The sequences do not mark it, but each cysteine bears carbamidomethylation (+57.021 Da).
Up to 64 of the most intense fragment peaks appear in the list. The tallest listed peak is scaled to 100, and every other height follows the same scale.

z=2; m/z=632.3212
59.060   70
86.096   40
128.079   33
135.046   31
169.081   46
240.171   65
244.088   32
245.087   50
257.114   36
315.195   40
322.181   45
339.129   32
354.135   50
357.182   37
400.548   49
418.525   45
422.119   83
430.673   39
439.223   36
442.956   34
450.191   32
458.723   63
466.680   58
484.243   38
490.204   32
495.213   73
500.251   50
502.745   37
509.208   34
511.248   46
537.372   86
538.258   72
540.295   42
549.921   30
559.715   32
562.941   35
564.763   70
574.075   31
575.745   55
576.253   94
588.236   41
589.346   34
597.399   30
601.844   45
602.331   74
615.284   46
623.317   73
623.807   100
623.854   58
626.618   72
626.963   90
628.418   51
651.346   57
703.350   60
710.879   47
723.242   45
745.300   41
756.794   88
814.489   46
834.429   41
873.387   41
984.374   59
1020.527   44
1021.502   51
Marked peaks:
* 538.258 = y4
* 651.346 = y5 +L
* 1021.502 = y8 +NQQ
* 511.248 = y8++
* 357.182 = b3 +ELN
* 502.745 = y8-NH3++
* 623.317 = precursor-H2O++
* 623.807 = precursor-NH3++
* 86.096 = imm(L/I)
Peptide: ELNQQLDTFR, 90%
Modifications: none; Chemical formula: C54H86N16O19; Precursor error: +1.8 ppm; Intensity explained: 16%; Neutral mass: 1262.628 Da; Residues the ladder does not order: E1-L2, D7-R10

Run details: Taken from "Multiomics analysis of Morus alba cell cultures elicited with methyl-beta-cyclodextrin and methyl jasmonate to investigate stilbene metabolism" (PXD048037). This sample is of Morus alba origin. Recorded for this sample: material: suspension culture cells; extract: total protein, phenol extraction, tryptic digest. Proteolytic enzyme: trypsin. Which instrument and fragmentation? 6550 iFunnel Q-TOF LC/MS and CID.